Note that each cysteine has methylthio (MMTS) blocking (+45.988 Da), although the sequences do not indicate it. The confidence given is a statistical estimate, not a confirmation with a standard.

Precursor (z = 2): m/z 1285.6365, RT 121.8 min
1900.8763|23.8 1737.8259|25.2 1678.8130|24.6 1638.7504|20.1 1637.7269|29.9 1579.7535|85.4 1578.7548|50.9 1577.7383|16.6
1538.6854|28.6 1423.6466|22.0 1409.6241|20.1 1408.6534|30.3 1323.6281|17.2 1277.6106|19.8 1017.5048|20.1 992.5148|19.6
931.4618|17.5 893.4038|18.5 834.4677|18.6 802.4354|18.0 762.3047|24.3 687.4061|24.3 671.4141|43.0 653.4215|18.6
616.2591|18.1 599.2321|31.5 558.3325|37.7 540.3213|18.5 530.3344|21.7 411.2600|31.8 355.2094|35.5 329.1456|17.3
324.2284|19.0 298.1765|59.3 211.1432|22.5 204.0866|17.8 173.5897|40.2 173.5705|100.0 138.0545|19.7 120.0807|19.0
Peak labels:
* 120.0807 = imm F
* 298.1765 = b3
* 324.2284 = int PLI
* 411.2600 = b4
* 530.3344 = a5
* 540.3213 = b5-H2O
* 558.3325 = b5
* 671.4141 = b6
* 687.4061 = y6
* 802.4354 = y7
* 834.4677 = b7
* 931.4618 = y8
* 1423.6466 = y12
* 1538.6854 = y13
* 1637.7269 = y14
Rank 1: SPLIFLYVVDTCLEEDDLQALK (confidence 0.99)
Elemental formula: C116H184N24O37S2
Precursor error: -4.3 ppm
Backbone bonds with an ion: 11 of 21
Taxon: Mus musculus
Neutral mass: 2569.258 Da

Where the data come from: Organism: Mus musculus. Experimental condition: material: lacrimal gland; strain: NOR/LtJ (NOD-derived); health: Sjögren's disease model (dry eye); time: 38 weeks of age; extract: urea lysate, S-Trap tryptic digest. Digestion protease: trypsin. Instrument and fragmentation method: Orbitrap Fusion ETD, HCD.